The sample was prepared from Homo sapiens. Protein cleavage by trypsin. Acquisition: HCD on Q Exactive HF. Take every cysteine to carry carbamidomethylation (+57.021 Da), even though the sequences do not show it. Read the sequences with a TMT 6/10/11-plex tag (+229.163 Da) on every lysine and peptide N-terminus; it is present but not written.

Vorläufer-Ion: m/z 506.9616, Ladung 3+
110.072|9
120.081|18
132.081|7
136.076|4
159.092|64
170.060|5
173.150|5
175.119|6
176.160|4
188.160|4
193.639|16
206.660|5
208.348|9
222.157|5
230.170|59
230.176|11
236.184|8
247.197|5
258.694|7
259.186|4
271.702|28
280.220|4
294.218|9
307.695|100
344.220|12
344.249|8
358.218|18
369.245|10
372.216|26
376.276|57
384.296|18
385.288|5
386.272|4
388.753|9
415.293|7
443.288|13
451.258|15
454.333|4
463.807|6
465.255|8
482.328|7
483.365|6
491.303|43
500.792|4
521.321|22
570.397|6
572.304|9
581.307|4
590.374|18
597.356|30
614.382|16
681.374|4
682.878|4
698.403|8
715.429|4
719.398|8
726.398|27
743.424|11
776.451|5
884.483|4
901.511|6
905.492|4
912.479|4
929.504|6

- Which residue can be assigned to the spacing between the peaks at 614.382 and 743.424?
  Observed 129.042, residue mass 129.043, matched to glutamate (E).

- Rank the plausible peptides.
  #1 RLDEWVDK | confident, 99%

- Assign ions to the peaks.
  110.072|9 ?
120.081|18 ?
132.081|7 ?
136.076|4 ?
159.092|64 imm W
170.060|5 ?
173.150|5 ?
175.119|6 ?
176.160|4 ?
188.160|4 ?
193.639|16 b1++
206.660|5 ?
208.348|9 ?
222.157|5 ?
230.170|59 cleaved tag
230.176|11 ?
236.184|8 ?
247.197|5 ?
258.694|7 ?
259.186|4 ?
271.702|28 ?
280.220|4 ?
294.218|9 ?
307.695|100 b3++
344.220|12 ?
344.249|8 ?
358.218|18 ?
369.245|10 ?
372.216|26 b4++
376.276|57 y1
384.296|18 ?
385.288|5 ?
386.272|4 b1
388.753|9 ?
415.293|7 ?
443.288|13 ?
451.258|15 ?
454.333|4 ?
463.807|6 ?
465.255|8 b5++
482.328|7 b2-NH3
483.365|6 ?
491.303|43 y2
500.792|4 ?
521.321|22 ?
570.397|6 ?
572.304|9 b7++
581.307|4 ?
590.374|18 y3
597.356|30 b3-NH3
614.382|16 b3
681.374|4 ?
682.878|4 ?
698.403|8 ?
715.429|4 a4
719.398|8 ?
726.398|27 b4-NH3
743.424|11 b4
776.451|5 y4
884.483|4 ?
901.511|6 a5
905.492|4 y5
912.479|4 b5-NH3
929.504|6 b5

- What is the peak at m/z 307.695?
  m/z 307.695: b3++, the first 3 residues (RLD), charge 2+.